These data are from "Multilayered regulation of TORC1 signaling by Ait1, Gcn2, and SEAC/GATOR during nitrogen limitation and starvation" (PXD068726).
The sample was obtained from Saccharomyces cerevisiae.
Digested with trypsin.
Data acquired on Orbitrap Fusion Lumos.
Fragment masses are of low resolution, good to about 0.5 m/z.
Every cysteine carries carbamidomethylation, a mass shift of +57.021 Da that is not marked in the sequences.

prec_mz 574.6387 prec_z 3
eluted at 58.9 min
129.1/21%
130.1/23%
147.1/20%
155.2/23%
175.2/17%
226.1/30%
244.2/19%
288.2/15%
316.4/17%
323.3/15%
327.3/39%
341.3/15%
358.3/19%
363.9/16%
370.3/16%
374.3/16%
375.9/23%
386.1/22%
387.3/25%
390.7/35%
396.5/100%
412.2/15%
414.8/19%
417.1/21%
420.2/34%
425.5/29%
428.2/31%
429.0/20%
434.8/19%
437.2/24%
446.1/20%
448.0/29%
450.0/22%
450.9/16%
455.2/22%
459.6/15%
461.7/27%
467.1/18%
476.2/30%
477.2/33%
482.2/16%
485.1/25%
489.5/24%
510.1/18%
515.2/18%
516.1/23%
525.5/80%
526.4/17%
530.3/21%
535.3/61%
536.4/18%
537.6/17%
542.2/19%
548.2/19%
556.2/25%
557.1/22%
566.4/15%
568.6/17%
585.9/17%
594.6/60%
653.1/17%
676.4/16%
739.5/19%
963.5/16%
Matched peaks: 129.1: a1 or y1-H2O, 130.1: y1-NH3, 147.1: y1, 226.1: b2-H3PO4 or y2-H2O, 244.2: y2, 323.3: y3-H2O or b3-H3PO4, 341.3: y3, 420.2: y4-H2O, 437.2: b4-H3PO4, 467.1: y13+++ or b9-H3PO4++, 535.3: y5 or b4, 542.2: precursor-H3PO4+++, 594.6: y11++ or b10++, 739.5: b14-H3PO4++
Candidate sequences: {"RS[+79.9663]PNPQSLARPPPPK": "65%", "RSPNPQS[+79.9663]LARPPPPK": "35%"}
Same sequence; the site is what is uncertain.
Taxon: Saccharomyces cerevisiae
Measured neutral mass: 1720.894 Da